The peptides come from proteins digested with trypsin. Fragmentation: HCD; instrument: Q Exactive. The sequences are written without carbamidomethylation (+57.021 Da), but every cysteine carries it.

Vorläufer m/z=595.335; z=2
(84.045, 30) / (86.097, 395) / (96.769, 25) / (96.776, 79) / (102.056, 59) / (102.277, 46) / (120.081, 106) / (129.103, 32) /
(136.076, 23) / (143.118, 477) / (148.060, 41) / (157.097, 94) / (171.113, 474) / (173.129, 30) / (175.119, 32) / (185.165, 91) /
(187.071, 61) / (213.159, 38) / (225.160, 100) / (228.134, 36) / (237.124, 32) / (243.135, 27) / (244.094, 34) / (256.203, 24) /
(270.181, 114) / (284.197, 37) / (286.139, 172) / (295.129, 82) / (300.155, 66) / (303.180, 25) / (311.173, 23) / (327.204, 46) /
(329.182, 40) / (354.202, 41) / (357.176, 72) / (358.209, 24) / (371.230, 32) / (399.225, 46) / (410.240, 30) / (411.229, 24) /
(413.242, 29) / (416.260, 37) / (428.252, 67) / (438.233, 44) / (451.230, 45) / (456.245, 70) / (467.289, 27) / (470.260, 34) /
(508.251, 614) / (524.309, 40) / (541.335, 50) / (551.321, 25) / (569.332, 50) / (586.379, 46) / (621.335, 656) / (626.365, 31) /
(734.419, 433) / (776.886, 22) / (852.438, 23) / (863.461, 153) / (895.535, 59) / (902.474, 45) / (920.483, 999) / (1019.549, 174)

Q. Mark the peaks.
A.
- 148.060: y1 +E
- 295.129: y2 +F
- 451.230: y3 +R
- 508.251: y4 +G
- 621.335: y5 +L
- 311.173: y5^2+
- 734.419: y6 +I
- 863.461: y7 +E
- 920.483: y8 +G
- 1019.549: y9 +V
- 171.113: b2 +GL
- 270.181: b3 +V
- 327.204: b4 +G
- 456.245: b5 +E
- 569.332: b6 +I
- 895.535: b9 +LGR
- 902.474: y8-H2O
- 438.233: b5-H2O
- 551.321: b6-H2O
- 143.118: a2
- 428.252: a5
- 541.335: a6
- 129.103: int VG-CO
- 157.097: int VG
- 185.165: int LV-CO
- 187.071: int GE
- 213.159: int LV
- 243.135: int EI
- 284.197: int ILG
- 286.139: int VGE
- 300.155: int GEI
- 399.225: int LVGE
- 413.242: int GEIL
- 84.045: imm E-H2O
- 86.097: imm L/I
- 102.056: imm E
- 120.081: imm F

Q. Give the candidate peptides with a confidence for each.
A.
* GLVGEILGRFE (0.99)

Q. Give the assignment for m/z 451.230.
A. m/z 451.230 = y3; the last 3 residues (RFE), charge 1+.

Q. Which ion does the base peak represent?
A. m/z 920.483 represents y8, namely the last 8 residues (GEILGRFE), charge 1+.

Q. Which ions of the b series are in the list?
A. b2, b3, b4, b5, b6 and b9.